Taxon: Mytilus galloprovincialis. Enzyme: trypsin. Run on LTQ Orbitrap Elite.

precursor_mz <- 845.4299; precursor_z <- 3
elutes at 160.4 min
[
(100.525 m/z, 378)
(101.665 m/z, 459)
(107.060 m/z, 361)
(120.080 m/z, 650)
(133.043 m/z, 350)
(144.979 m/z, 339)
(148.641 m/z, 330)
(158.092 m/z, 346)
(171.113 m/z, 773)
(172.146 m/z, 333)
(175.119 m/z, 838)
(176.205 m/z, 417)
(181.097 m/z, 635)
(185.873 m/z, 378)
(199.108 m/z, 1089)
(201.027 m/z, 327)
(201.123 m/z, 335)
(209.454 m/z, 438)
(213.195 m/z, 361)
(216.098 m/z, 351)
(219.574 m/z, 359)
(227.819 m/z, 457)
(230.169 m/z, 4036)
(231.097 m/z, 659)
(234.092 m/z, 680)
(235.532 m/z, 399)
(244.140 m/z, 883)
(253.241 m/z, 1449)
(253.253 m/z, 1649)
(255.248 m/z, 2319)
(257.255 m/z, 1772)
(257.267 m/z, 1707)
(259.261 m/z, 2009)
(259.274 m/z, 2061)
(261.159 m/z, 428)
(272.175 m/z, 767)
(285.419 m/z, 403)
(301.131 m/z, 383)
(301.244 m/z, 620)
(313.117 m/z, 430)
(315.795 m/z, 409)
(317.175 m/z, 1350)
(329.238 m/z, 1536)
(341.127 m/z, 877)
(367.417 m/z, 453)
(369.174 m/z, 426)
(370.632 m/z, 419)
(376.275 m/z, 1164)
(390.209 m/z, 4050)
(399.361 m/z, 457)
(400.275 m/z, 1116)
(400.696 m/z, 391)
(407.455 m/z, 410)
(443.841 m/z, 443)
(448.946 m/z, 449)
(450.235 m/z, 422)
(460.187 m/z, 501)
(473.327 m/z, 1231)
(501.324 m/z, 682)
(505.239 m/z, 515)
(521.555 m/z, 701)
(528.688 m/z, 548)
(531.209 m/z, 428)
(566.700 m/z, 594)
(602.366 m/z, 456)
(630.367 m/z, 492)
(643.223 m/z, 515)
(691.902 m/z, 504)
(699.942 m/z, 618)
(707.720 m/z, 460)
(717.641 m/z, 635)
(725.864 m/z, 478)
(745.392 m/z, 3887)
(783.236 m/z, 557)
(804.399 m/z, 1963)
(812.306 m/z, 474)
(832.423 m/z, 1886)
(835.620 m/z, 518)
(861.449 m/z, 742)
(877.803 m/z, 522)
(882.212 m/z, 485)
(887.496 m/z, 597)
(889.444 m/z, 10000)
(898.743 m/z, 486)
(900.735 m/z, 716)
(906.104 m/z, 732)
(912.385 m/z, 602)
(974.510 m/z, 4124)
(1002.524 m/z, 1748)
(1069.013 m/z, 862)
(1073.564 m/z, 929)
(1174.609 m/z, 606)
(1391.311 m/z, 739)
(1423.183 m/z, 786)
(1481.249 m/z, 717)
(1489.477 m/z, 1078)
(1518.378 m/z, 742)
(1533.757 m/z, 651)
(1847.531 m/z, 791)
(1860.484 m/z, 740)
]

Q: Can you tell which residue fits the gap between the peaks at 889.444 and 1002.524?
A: Observed 113.080, residue mass 113.084, matched to leucine or isoleucine (L/I).

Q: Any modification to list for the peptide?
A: Yes. Mods: a TMT 6/10/11-plex tag on the N-terminus and carbamidomethylation on C11.

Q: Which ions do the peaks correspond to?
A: 133.043 -> imm. C(cam); 158.092 -> y1-NH3; 175.119 -> y1; 216.098 -> AGS internal; 230.169 -> cleaved tag; 244.140 -> y2-H2O; 301.244 -> a1; 329.238 -> b1; 390.209 -> y4; 400.275 -> b2; 450.235 -> y8-H2O++; 460.187 -> PTC(+57.02)T internal; 473.327 -> a3; 501.324 -> b3; 505.239 -> y5; 602.366 -> a4; 630.367 -> b4; 745.392 -> b5; 804.399 -> y7; 832.423 -> b6; 861.449 -> a7; 889.444 -> b7; 974.510 -> y9; 1002.524 -> b8; 1073.564 -> y10

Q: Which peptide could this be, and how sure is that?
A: (+229.16)-VATEDSGIPTC(+57.02)TVGLWIDAGSR [99%]

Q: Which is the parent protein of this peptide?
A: Mitochondrial-processing peptidase subunit beta (MGAL_10B028366, A0A8B6G0R5), residues 59 to 80.